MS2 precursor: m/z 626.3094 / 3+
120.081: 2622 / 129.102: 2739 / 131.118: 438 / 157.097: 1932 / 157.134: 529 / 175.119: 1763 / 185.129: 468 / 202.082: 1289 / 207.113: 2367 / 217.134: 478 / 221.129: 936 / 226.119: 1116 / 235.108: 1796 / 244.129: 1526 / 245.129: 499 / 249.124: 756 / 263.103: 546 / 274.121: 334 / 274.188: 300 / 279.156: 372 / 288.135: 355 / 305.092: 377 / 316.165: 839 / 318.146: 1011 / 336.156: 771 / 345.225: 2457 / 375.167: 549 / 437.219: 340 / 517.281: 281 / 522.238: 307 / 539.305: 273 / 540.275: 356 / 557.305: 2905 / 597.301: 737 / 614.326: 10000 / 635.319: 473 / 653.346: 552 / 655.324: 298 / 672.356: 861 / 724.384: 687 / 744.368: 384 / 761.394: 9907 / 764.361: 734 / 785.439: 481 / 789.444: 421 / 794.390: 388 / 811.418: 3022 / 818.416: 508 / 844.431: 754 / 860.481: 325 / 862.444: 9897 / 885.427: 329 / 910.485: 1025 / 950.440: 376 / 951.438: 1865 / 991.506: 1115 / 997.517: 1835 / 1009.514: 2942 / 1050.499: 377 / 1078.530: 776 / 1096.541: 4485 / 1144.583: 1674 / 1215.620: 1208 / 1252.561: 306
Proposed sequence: IC[+57.0215]GSPFAFSVSANLNHR
Estimated confidence: 99%
Modifications: carbamidomethylation on C2 | Chemical formula: C82H125N25O24S | Mass error: +0.7 ppm | Bond coverage: 10 of 16 | Protein: Uncharacterized protein (g.16397, A0A1B6FN05) | Residues the ladder does not order: I1-C2, G3-F6, L14-H16
Fragment annotation:
  120.081 imm(F)
  175.119 y1
  274.121 b2
  539.305 y4
  653.346 y5
  724.384 y6
  794.390 y7-NH3
  811.418 y7
  910.485 y8
  997.517 y9
  1144.583 y10
  1215.620 y11
Likely interfering peptide: GVSFTFGPDAVR [z=2] - b2 157.097, b3 244.129, y2 274.188, y3 345.225, y5 557.305, y6 614.326, y7 761.394, y8 862.444, y9 1009.514, y10 1096.541

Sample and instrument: Experimental condition: organism: Cuerna striata; material: spermatostyles (pooled from several males); extract: SDS-PAGE gel slice, in-gel tryptic digest; fraction: gel slice 4. Digest: trypsin. The experiment used Orbitrap Fusion Lumos as its mass spectrometer.